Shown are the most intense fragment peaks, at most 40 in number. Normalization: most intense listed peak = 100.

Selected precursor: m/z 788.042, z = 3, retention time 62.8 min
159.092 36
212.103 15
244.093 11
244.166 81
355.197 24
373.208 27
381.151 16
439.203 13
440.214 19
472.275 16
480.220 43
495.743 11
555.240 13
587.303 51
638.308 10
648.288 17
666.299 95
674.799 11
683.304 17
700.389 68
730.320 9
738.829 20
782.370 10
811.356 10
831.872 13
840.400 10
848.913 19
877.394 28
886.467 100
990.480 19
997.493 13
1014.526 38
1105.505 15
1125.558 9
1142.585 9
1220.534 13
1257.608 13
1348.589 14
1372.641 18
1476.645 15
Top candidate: ENHVWPNLDDQQWLDVEPK - 99%
Modified residues: none | Molecular formula: C106H152N28O34 | Monoisotopic mass: 2361.1026 Da | Explained intensity: 99% | Protein: Pre-mRNA-splicing factor spp42 (spp42, O14187) | Species: Schizosaccharomyces pombe | Order not fixed by the main ion series: E1-N2, P6-N7, P18-K19
Assignments:
* 244.17 = y2
* 373.21 = y3
* 472.28 = y4
* 587.30 = y5
* 700.39 = y6
* 886.47 = y7
* 1014.53 = y8
* 1142.59 = y9
* 1257.61 = y10
* 1372.64 = y11
* 848.91 = y14(2+)
* 244.09 = b2
* 381.15 = b3
* 480.22 = b4
* 666.30 = b5
* 877.39 = b7
* 439.20 = b7(2+)
* 990.48 = b8
* 495.74 = b8(2+)
* 1105.51 = b9
* 1220.53 = b10
* 1348.59 = b11
* 674.80 = b11(2+)
* 1476.65 = b12
* 738.83 = b12(2+)
* 831.87 = b13(2+)
* 355.20 = y3-18
* 997.49 = y8-17
* 1125.56 = y9-17
* 840.40 = y14-17(2+)
* 648.29 = b5-18
* 730.32 = b12-17(2+)
* 638.31 = a5
* 782.37 = prec-17(3+)
* 212.10 = int(PN)
* 440.21 = int(PNLD)
* 555.24 = int(PNLDD)
* 683.30 = int(PNLDDQ)
* 159.09 = imm W

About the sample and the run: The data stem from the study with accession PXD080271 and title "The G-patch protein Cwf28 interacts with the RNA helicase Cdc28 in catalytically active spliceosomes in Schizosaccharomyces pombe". The analysed material came from Schizosaccharomyces pombe. Digestion enzyme: trypsin. Mass spectrometer: LTQ Orbitrap Elite. Fragmentation method: HCD.